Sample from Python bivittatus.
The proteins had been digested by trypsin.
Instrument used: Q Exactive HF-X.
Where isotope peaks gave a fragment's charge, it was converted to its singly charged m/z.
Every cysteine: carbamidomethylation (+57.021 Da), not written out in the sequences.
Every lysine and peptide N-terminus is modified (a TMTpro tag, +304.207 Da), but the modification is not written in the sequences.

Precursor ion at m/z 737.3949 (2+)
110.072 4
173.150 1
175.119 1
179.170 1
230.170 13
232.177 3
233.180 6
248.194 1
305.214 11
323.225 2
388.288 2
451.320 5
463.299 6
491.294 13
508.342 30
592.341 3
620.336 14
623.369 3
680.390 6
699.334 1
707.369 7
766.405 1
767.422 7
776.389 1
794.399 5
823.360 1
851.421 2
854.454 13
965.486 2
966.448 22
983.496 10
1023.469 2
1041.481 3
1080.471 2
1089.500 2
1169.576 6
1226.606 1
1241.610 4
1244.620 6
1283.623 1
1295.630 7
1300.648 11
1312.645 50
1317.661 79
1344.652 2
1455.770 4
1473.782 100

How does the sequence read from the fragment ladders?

The neutral mass calculated from the precursor m/z 737.3949 and charge 2+ is 1472.775 Da.

y series from the C-terminal end, starting value H2O + H+ (19.018):
y1 451.320: +432.302 = K(+304.21)
y2 508.342: +57.022 = G
y3 623.369: +115.027 = D
y4 680.390: +57.021 = G
y5 767.422: +87.032 = S
y6 854.454: +87.032 = S
y7 983.496: +129.042 = E
Final y -> MH+: 490.29 = W with the terminal +304.21

Here is the b series, read from the N-terminus and starting from a proton (1.007):
b1 491.294: +490.287 = W with the terminal +304.21
b2 620.336: +129.042 = E
b3 707.369: +87.033 = S
b4 794.399: +87.030 = S
b5 851.421: +57.022 = G
b6 966.448: +115.027 = D
b7 1023.469: +57.021 = G
From the last b ion up to MH+ less water: 432.30 = K(+304.21)

matched_peptide = WESSGDGK; calculated_mass = 1472.776 Da.

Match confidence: 0.99
Assignments:
  305.214 whole tag
  451.320 y1
  463.299 a1
  491.294 b1
  508.342 y2
  592.341 a2
  620.336 b2
  623.369 y3
  680.390 y4
  707.369 b3
  766.405 a4
  767.422 y5
  776.389 b4-H2O
  794.399 b4
  851.421 b5
  854.454 y6
  965.486 y7-H2O
  966.448 b6
  983.496 y7
  1023.469 b7
  1473.782 p